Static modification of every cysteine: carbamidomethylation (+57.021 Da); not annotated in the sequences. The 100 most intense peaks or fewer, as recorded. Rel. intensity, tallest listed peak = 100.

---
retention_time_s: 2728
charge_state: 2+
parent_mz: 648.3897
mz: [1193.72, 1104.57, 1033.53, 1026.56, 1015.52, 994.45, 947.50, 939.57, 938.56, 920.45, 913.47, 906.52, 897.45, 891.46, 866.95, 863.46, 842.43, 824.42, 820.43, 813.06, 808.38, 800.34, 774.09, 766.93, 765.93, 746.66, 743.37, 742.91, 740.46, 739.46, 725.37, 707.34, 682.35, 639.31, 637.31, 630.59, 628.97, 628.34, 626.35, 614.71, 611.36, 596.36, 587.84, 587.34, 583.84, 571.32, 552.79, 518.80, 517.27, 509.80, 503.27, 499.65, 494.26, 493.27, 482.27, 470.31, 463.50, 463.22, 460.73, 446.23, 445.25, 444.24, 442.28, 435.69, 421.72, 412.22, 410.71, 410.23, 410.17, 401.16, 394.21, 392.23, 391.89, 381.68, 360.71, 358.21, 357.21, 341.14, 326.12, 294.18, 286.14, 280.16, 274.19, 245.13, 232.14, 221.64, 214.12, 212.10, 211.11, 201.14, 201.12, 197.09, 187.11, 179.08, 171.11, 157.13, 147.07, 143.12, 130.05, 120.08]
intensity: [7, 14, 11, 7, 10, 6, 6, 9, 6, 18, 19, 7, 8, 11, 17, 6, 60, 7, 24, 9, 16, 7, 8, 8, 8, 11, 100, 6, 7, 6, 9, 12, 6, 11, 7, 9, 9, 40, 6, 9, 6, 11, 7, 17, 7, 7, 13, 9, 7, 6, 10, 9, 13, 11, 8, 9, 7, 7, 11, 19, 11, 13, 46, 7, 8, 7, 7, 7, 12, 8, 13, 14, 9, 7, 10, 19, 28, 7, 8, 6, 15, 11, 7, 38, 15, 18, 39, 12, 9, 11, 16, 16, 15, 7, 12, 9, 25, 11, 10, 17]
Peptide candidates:
  IMIPLK(carb)ISPLQ (confidence 0.40)
Measured neutral mass: 1294.765 Da
Annotated peaks: 147.07 y1, 357.21 y3, 444.24 y4, 938.56 y8, 245.13 b2, 739.46 b6, 939.57 b8, 518.80 b9^2+, 130.05 y1-17

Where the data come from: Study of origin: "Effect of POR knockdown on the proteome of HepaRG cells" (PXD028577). Source organism: Homo sapiens. The sample: strain: HepaRG; material: differentiated HepaRG cells; genotype: vector control. The proteins underwent trypsin digestion. The instrument used was 6550 iFunnel Q-TOF LC/MS.